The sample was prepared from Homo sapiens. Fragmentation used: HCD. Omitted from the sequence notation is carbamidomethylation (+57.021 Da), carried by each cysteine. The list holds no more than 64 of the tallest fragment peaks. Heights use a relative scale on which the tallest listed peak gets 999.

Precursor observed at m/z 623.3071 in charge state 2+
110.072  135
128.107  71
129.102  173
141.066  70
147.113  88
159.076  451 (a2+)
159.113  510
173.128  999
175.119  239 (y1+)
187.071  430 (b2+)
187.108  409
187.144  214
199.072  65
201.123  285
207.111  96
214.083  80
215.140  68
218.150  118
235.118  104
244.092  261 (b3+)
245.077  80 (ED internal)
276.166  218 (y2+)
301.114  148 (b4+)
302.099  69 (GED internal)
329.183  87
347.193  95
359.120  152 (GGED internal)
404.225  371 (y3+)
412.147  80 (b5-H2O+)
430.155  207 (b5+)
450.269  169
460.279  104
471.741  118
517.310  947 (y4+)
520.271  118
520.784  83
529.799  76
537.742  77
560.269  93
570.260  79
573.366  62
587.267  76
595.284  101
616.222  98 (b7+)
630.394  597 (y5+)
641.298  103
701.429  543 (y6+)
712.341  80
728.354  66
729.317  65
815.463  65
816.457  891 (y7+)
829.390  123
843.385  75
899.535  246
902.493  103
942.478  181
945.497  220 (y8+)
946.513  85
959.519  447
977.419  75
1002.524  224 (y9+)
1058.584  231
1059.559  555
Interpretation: DAGGEDAILQTR - very strong, 99%
Modifications: none
Calculated monoisotopic mass: 1244.5997 Da
Protein match: Ubiquitin-like-conjugating enzyme ATG3 (ATG3, Q9NT62)
Species: Homo sapiens
Order not fixed by the main ion series: D1-A2